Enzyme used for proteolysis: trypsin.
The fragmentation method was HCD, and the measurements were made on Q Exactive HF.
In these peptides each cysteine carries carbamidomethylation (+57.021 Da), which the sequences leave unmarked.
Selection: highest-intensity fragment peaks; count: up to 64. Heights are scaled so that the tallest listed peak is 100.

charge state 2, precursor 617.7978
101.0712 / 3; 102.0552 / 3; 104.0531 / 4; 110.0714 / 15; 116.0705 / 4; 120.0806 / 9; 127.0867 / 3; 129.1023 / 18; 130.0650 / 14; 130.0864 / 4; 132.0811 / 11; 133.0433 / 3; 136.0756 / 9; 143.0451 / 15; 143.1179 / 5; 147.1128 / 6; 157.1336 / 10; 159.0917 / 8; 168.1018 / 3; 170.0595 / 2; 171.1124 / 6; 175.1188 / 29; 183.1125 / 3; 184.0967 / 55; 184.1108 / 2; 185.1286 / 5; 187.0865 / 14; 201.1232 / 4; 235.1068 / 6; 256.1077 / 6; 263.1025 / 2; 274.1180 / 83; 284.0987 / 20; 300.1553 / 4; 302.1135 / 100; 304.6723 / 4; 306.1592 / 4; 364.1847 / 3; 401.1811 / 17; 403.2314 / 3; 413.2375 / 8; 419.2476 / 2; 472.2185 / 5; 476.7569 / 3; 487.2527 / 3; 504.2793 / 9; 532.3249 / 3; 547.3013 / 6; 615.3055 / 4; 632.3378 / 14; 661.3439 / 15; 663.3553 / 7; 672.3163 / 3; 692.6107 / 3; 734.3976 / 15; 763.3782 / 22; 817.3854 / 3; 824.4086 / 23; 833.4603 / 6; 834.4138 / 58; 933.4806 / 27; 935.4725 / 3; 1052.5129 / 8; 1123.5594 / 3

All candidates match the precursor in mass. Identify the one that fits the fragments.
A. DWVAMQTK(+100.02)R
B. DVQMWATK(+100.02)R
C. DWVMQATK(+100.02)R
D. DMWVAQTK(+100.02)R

A
Compare the matched b and y ions: 10 for A, 3 for B, 7 for C and 4 for D.

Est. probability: 99%
Labelled peaks: 101.0712 (imm Q), 104.0531 (imm M), 143.1179 (internal VA-CO), 159.0917 (imm W), 171.1124 (internal VA), 175.1188 (y_1), 274.1180 (a_2), 284.0987 (b_2-H2O), 302.1135 (b_2), 401.1811 (b_3), 403.2314 (y_2), 472.2185 (b_4), 487.2527 (y_3-NH3), 504.2793 (y_3), 615.3055 (y_4-NH3), 632.3378 (y_4), 763.3782 (y_5), 817.3854 (y_6-NH3), 834.4138 (y_6), 933.4806 (y_7)